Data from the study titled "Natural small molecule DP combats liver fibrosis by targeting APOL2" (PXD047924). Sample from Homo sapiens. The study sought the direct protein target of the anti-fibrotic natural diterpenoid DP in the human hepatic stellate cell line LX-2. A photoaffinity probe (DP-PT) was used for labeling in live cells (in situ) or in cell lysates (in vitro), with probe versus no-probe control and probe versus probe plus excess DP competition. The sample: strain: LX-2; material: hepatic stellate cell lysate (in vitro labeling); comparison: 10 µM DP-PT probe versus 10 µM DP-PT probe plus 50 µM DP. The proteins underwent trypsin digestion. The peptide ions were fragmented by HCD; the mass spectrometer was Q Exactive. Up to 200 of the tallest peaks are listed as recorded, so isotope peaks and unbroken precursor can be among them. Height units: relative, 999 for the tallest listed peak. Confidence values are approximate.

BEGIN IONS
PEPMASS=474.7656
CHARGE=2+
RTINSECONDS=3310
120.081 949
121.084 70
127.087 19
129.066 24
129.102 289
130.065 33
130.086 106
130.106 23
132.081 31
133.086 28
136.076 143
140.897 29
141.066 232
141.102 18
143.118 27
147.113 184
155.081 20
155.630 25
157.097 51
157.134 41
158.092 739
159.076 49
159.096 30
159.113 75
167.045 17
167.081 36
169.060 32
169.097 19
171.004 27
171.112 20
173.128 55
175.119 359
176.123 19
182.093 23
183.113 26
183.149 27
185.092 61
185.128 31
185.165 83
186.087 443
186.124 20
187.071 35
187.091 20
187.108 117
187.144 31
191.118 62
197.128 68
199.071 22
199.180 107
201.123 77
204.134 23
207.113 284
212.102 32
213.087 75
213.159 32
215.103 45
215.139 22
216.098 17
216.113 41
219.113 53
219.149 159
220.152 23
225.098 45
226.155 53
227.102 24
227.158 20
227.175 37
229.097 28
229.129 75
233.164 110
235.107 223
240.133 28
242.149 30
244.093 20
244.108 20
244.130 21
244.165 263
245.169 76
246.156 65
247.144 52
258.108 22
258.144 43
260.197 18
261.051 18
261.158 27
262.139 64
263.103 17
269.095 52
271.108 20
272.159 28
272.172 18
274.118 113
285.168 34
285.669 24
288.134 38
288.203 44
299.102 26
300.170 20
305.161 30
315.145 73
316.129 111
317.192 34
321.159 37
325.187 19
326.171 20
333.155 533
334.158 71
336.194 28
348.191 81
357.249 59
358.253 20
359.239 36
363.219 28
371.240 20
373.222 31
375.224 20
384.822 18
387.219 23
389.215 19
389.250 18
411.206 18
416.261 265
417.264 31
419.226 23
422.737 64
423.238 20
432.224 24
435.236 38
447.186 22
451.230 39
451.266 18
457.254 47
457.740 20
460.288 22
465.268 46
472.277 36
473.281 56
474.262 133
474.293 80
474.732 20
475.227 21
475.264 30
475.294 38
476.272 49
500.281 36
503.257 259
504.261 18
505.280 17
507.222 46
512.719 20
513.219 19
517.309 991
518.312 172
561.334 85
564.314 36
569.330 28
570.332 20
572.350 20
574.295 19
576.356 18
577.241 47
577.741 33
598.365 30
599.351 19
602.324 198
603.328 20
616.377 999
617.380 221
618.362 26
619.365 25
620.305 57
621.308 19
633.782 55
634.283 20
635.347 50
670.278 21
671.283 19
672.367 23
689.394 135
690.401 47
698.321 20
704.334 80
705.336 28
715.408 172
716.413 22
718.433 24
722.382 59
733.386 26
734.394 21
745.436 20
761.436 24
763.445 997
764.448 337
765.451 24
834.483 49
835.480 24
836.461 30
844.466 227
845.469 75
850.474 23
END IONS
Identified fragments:
y1 +R: 175.12
y2 +A: 246.16
y3 +I: 359.24
y4 +G: 416.26
y5 +T: 517.31
y6 +V: 616.38
y7 +F: 763.45
y8 +A: 834.48
b2 +NA: 186.09
b3 +F: 333.16
b4 +V: 432.22
y2-NH3: 229.13
y5-NH3: 500.28
y6-H2O: 598.37
y6-NH3: 599.35
y7-H2O: 745.44
y7-H2O++: 373.22
b2-NH3: 169.06
b3-H2O: 315.15
b3-NH3: 316.13
a2: 158.09
a3: 305.16
int. TG-H2O: 141.07
int. GI-CO: 143.12
int. IA-CO: 157.13
int. TG: 159.08
int. GI: 171.11
int. VT-CO: 173.13
int. VT-H2O: 183.11
int. IA: 185.13
int. AF-CO: 191.12
int. VT: 201.12
int. AF: 219.11
int. FV-CO: 219.15
int. VTG-H2O: 240.13
int. GIA: 242.15
int. FV: 247.14
int. VTG: 258.14
int. TGI: 272.16
int. FVT: 348.19
int. AFVT: 419.23
immonium F: 120.08
immonium F isotope: 121.08
a2 isotope: 159.10
y1 isotope: 176.12
b2 isotope: 187.09
int. FV-CO isotope: 220.15
b3 isotope: 334.16
y4 isotope: 417.26
y5 isotope: 518.31
y6 isotope: 617.38
y7 isotope: 764.45
y7 2nd isotope: 765.45
y8 isotope: 835.48
Putative peptide: NAFVTGIAR, very high, 99%
Monoisotopic mass: 947.5189 Da | Error: -2.3 ppm | Share of listed intensity explained: 56% | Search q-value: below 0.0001 | Neutral mass: 947.517 Da